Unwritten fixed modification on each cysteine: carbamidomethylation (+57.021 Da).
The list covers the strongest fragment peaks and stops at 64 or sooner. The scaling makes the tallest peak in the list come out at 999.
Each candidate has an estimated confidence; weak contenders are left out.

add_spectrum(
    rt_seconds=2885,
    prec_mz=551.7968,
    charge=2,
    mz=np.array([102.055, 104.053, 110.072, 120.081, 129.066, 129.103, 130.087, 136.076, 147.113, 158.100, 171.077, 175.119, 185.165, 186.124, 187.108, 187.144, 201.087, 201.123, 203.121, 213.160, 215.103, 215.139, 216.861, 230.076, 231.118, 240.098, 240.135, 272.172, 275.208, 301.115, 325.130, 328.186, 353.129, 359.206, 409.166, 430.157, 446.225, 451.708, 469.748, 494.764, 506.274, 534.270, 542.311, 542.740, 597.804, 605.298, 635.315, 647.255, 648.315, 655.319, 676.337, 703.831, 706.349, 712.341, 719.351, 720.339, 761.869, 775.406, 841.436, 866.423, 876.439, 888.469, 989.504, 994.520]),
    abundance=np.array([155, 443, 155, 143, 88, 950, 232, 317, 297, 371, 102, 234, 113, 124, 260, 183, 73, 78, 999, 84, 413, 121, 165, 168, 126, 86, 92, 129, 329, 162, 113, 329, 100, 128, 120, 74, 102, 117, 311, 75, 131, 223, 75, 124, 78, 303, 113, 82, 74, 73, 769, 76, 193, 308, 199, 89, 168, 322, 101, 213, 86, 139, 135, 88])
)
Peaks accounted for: y(1) (175.119), y(6) (605.298), y(7) (676.337), y(8) (775.406), b(2) (215.103), b(3) (328.186), a(2) (187.108)
Candidates:
#1 DVLVAAGSSQR 99%
Modified residues: none; Elemental formula: C45H79N15O17; Mass error: +1.1 ppm; Explained intensity: 21%; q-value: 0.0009; From protein: Calcium-dependent secretion activator 2 (CADPS2, Q86UW7); Protein's organism: Homo sapiens

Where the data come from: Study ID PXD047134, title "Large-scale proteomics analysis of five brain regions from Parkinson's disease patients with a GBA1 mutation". The sample analysed here came from Homo sapiens. Sample details: material: brain tissue; clinical group: idiopathic Parkinson's disease. Cleavage enzyme: trypsin. Spectra were recorded on Q Exactive HF using HCD fragmentation.